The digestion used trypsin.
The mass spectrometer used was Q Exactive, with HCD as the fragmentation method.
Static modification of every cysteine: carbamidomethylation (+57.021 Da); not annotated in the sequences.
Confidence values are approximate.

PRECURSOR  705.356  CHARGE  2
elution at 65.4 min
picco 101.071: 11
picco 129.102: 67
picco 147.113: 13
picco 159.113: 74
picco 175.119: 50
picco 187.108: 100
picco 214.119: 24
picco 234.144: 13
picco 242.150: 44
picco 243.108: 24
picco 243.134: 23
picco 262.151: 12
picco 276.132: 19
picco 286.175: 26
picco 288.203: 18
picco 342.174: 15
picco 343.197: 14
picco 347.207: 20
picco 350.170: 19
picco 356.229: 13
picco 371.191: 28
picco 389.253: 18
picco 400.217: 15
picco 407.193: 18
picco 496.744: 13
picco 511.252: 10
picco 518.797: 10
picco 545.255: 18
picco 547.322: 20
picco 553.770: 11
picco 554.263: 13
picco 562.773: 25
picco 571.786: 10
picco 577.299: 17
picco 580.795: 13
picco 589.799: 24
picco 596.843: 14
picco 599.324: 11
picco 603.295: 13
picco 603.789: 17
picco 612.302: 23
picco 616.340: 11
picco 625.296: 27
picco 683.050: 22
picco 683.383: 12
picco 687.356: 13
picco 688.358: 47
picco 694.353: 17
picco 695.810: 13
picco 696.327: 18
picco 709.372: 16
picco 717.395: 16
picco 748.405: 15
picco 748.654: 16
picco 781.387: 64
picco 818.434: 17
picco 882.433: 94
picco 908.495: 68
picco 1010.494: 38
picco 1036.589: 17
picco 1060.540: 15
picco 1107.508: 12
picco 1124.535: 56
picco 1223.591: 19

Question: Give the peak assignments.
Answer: 175.12 y1 +R; 288.20 y2 +I; 389.25 y3 +T; 547.32 y5 +SA; 694.35 y6 +M(+15.99); 781.39 y7 +S; 882.43 y8 +T; 1010.49 y9 +Q; 1124.54 y10 +N; 562.77 y10²⁺; 1223.59 y11 +V; 612.30 y11²⁺; 187.11 b2 +SV; 286.18 b3 +V; 400.22 b4 +N; 818.43 y8-CH4SO; 496.74 y9-H2O²⁺; 1060.54 y10-CH4SO; 1107.51 y10-NH3; 553.77 y10-H2O²⁺; 554.26 y10-NH3²⁺; 603.30 y11-H2O²⁺; 603.79 y11-NH3²⁺; 511.25 b5-NH3; 159.11 a2; 214.12 int VN; 243.11 int NQ; 342.17 int VNQ; 101.07 imm. Q

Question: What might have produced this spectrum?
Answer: SVVNQTSM(+15.99)SATIR (very strong, 99%)